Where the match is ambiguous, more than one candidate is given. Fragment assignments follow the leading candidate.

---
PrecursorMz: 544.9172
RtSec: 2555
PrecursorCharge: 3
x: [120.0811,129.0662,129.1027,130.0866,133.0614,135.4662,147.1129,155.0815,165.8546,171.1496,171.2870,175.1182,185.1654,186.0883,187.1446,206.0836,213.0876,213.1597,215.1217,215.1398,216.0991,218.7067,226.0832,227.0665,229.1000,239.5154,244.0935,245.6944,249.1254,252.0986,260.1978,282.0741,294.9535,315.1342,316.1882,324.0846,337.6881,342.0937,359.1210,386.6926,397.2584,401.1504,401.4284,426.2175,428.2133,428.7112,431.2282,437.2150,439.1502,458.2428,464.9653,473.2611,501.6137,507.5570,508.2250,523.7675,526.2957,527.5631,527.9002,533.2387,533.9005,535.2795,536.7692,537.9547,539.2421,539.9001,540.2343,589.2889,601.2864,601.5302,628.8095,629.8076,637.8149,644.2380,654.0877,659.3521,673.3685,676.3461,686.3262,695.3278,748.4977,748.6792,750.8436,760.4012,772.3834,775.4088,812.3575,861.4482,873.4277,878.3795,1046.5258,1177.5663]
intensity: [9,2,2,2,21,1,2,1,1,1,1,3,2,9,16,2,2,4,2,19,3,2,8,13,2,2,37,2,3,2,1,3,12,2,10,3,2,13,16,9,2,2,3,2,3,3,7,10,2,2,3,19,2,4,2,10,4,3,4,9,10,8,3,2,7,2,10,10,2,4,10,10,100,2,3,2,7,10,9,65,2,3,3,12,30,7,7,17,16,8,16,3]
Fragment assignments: 147.11 is y_1 +K, 260.20 is y_2 +L, 397.26 is y_3 +H, 526.30 is y_4 +E, 673.37 is y_5 +F, 760.40 is y_6 +S, 861.45 is y_7 +T, 431.23 is y_7++, 1046.53 is y_9 +GQ, 523.77 is y_9++, 1177.57 is y_10 +M, 589.29 is y_10++, 637.81 is y_11++ +P, 695.33 is y_12++ +D, 244.09 is b_2 +DQ, 359.12 is b_3 +D, 644.24 is b_6 +PMG, 129.10 is y_1-H2O, 130.09 is y_1-NH3, 628.81 is y_11-H2O++, 686.33 is y_12-H2O++, 750.84 is y_13-NH3++, 226.08 is b_2-H2O, 227.07 is b_2-NH3, 342.09 is b_3-NH3, 439.15 is b_4-NH3, 216.10 is a_2, 539.24 is p-NH3+++, 186.09 is internal-GQ, 213.09 is internal-DP, 229.10 is internal-PM, 401.15 is internal-DPMG, 120.08 is immonium F
Best match: DQDPMGQTSFEHLK (99%)
Mods: none
Monoisotopic mass: 1631.7250 Da
Precursor mass error: +2.9 ppm
Intensity explained: 55%
Backbone bonds with an ion: 12 of 13
Organism: Homo sapiens
Observed mass: 1631.730 Da
Residues whose order the peaks leave open: D1-Q2

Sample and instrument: Sampled organism(s): Homo sapiens. Fragmentation | HCD.